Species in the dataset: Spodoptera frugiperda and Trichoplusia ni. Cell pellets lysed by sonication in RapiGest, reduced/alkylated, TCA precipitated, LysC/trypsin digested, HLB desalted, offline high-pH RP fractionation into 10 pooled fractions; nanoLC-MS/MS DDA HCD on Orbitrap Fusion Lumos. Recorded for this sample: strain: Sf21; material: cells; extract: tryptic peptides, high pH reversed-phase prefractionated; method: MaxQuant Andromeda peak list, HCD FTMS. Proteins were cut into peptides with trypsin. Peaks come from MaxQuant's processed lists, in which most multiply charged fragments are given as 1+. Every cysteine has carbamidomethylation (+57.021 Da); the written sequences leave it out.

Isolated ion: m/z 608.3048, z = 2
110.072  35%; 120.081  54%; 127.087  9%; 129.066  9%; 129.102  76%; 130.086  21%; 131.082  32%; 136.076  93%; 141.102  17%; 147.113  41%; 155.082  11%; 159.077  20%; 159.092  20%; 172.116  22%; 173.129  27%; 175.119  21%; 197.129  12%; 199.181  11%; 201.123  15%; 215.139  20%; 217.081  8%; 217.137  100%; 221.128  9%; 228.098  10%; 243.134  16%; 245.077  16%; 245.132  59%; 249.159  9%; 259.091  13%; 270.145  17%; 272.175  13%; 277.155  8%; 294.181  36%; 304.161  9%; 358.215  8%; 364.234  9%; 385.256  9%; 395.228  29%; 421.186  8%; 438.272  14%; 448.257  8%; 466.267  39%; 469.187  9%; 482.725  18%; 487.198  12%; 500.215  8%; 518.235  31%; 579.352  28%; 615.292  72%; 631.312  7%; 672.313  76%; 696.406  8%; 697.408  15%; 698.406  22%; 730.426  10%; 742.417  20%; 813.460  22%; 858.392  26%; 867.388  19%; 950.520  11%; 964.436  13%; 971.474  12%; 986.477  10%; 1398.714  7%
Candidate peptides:
1. MILWGPPGCGK | 0.99
Formula: C55H86N14O13S2 | Calculated monoisotopic mass: 1214.5940 Da | Mass error: +0.8 ppm | Bonds covered: 7 of 10 | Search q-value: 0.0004 | From protein: ATPase WRNIP1 (LOC118273741, A0A9R0DB37) | Location: 145-155 | Species: Spodoptera frugiperda | Neutral mass: 1214.595 Da | Cleavage: one end was not made by the enzyme | Residues whose order the peaks leave open: M1-I2, G8-G10
Interpreted peaks:
y1	147.113
y4	421.186
y5	518.235
y6	615.292
y7	672.313
y8	858.392
y9	971.474
b2	245.132
b3	358.215
y1-18	129.102
y1-17	130.086
a2	217.137
PPGCG internal	469.187
W immonium	159.092